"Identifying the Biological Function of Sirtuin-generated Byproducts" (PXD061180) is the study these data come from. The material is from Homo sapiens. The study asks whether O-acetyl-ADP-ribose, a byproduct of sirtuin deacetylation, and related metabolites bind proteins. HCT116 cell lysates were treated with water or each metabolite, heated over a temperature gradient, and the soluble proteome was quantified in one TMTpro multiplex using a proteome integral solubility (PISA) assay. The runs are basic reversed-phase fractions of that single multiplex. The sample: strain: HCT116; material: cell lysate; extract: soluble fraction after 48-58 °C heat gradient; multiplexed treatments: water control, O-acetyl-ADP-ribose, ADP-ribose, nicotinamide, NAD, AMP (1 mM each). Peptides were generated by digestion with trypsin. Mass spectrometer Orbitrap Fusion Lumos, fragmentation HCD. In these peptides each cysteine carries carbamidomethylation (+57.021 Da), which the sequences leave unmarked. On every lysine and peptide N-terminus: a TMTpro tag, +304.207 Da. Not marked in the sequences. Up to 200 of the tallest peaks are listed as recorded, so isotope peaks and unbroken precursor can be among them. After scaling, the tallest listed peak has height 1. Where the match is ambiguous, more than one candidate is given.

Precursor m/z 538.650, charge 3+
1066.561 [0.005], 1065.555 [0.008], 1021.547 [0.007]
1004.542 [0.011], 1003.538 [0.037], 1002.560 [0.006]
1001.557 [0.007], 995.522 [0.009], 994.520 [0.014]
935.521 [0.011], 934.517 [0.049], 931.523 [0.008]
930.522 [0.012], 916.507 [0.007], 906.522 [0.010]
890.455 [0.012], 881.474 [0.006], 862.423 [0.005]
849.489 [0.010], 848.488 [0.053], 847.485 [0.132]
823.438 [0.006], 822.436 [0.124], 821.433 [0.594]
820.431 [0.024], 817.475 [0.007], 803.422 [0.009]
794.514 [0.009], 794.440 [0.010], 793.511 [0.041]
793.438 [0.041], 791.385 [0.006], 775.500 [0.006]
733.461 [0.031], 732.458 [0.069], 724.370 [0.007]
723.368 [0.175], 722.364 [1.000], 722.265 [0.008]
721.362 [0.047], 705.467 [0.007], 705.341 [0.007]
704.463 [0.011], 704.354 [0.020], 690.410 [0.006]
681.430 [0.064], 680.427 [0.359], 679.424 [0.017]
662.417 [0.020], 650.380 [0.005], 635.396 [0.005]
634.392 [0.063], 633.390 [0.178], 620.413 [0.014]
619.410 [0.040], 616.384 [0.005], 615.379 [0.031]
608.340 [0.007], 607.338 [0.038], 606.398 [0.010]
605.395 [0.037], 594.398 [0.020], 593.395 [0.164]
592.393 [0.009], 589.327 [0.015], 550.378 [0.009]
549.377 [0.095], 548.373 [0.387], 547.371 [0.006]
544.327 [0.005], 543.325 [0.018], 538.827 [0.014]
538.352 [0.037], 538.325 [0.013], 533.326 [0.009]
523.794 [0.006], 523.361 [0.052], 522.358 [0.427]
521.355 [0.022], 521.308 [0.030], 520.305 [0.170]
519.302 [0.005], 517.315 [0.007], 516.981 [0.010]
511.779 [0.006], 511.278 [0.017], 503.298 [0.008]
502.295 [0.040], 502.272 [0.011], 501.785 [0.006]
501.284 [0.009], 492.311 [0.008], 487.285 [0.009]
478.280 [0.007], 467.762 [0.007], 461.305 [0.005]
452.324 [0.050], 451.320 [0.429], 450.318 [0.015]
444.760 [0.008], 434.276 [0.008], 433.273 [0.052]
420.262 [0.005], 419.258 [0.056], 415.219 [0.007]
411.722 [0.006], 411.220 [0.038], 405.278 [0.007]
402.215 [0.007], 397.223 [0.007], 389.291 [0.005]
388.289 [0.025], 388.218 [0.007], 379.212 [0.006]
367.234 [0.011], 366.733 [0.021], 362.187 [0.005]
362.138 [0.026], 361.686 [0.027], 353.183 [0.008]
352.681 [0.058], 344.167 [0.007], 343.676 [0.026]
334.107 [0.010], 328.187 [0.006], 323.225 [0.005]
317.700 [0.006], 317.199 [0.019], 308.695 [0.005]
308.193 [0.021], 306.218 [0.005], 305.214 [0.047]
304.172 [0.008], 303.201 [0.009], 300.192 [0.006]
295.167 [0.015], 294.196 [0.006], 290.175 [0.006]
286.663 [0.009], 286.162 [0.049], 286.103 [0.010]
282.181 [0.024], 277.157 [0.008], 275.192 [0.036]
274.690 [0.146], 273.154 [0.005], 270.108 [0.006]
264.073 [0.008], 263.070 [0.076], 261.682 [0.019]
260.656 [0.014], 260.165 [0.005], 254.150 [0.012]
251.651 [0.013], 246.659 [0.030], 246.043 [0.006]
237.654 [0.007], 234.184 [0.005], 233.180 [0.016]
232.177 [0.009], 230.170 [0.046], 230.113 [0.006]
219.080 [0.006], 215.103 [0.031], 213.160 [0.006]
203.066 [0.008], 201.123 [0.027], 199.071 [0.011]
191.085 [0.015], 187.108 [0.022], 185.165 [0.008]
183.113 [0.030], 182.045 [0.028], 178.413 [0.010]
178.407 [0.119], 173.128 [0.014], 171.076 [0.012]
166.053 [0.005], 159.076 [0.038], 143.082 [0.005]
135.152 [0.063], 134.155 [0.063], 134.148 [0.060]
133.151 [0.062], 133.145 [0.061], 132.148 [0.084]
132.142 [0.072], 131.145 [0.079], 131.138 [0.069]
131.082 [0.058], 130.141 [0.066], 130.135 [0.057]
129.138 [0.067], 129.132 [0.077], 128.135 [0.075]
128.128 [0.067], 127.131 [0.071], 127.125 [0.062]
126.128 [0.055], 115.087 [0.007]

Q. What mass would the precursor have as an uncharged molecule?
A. The calculation (m/z − 1.00728) × 3 returns 1612.928 Da.

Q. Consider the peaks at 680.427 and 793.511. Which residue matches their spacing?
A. The interval measures 113.084 and matches leucine or isoleucine (L/I), residue mass 113.084.

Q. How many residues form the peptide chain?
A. Peptide length = 10 residues.

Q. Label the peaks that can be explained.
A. y1 +K (451.320); y2 +A (522.358); y2^2 (261.682); y3 +A (593.395); y4 +S (680.427); y5 +I (793.511); b1 +N (419.258); b2 +T (520.305); b3 +S (607.338); b4 +D (722.364); b5 +V (821.433); b6 +I (934.517); b7 +S (1021.547); y4-H2O (662.417); y5-H2O (775.500); b2-H2O (502.295); b3-H2O (589.327); b4-H2O (704.354); b4-NH3 (705.341); b5-H2O (803.422); b6-H2O (916.507); b7-H2O (1003.538); a2 (492.311); a5 (793.438); a6 (906.522); AA-CO internal (115.087); SA-CO internal (131.082); AA internal (143.082); SA internal (159.076); IS-CO internal (173.128); IS-H2O internal (183.113); VI-CO internal (185.165); DV-CO internal (187.108); IS internal (201.123); SD internal (203.066); VI internal (213.160); DV internal (215.103); SAA internal (230.113); VIS-H2O internal (282.181); VIS internal (300.192); DVI internal (328.187); SDVI internal (415.219); intact tag (305.214); reporter ion (126.128); reporter ion (127.125); reporter ion (127.131); reporter ion (128.128); reporter ion (128.135); reporter ion (129.132); reporter ion (129.138); reporter ion (130.135); reporter ion (130.141); reporter ion (131.138); reporter ion (131.145); reporter ion (132.142); reporter ion (132.148); reporter ion (133.145); reporter ion (133.151); reporter ion (134.148); reporter ion (134.155); reporter ion (135.152); intact tag isotope (306.218); b1 isotope (420.262); y1 isotope (452.324); b2-H2O isotope (503.298); b2 isotope (521.308); y2 isotope (523.361); y3 isotope (594.398); b3 isotope (608.340); y4 isotope (681.430); b4 isotope (723.368); b4 2nd isotope (724.370); a5 isotope (794.440); y5 isotope (794.514); b5 isotope (822.436); b5 2nd isotope (823.438); b6 isotope (935.521); b7-H2O isotope (1004.542)

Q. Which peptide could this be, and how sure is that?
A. NTSDVISAAK
Assignment confidence: 0.99
Alternatives: none in contention

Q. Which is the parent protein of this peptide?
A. Catenin alpha-1 (CTNNA1, P35221), residues 738 to 747.